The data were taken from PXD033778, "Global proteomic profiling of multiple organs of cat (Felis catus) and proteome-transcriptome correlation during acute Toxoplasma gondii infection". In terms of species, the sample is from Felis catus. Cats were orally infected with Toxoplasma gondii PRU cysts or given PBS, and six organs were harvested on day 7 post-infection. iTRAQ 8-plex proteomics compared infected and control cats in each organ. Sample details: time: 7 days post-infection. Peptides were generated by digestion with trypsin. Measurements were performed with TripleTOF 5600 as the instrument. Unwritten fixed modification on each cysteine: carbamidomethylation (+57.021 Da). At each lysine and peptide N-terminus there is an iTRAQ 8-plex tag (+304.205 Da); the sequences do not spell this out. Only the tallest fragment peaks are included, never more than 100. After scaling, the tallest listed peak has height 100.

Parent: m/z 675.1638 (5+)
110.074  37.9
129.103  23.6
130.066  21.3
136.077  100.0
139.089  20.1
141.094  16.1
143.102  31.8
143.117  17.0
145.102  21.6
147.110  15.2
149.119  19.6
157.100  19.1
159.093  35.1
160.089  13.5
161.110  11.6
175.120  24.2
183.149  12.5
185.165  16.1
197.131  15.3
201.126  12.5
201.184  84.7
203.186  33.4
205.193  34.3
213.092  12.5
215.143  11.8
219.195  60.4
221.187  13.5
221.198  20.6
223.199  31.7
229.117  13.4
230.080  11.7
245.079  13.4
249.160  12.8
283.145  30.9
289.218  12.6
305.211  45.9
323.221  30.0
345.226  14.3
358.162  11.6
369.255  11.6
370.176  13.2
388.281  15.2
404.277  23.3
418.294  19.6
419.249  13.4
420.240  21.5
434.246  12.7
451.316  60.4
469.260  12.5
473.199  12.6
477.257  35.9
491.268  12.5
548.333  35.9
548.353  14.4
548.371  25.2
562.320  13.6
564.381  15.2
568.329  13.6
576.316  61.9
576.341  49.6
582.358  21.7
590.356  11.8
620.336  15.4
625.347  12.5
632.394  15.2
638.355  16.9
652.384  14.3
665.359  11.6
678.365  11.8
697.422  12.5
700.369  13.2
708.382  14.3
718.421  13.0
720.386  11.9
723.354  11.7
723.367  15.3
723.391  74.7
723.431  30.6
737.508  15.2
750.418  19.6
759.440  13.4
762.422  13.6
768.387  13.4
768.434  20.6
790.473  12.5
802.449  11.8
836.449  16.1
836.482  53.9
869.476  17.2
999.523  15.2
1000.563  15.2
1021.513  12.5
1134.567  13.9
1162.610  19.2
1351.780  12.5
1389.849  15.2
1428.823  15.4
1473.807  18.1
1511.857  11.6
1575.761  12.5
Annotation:
y1+: 451.32
y2+: 582.36
y4+: 768.43
y7+: 1428.82
b1+: 420.24
b2+: 477.26
b3+: 576.34
b4+: 723.39
b5+: 836.48
b11+: 1575.76
y4-H2O+: 750.42
a3+: 548.33
Imm-Y: 136.08
whole tag: 305.21
Peptide call: DGVFLYFEDNAGVIVNNKGEMK
Probability: 90%
Calculated mass: 3370.7999 Da | Cleavages seen: 10 of 21 | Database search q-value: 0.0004 | From protein: Large ribosomal subunit protein uL14 (RPL23, A0ABI8AEE6) | Residues: 125-146 | Taxon: Felis catus | Precursor neutral mass: 3370.783 Da